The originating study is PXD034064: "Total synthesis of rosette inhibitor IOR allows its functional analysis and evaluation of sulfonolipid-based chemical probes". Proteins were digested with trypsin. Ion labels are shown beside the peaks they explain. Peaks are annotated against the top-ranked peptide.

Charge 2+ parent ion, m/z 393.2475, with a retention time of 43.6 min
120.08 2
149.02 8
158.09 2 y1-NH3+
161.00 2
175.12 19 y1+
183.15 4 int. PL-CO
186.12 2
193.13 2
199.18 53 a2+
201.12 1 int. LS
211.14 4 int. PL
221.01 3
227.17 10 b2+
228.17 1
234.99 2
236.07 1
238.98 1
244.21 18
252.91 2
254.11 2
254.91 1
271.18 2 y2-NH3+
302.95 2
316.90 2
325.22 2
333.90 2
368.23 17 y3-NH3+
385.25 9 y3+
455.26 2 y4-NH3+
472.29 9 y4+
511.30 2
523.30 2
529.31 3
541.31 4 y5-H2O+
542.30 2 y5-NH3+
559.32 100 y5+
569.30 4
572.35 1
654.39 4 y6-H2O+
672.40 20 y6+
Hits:
1) LLSSPLR	99%
Explained intensity: 80%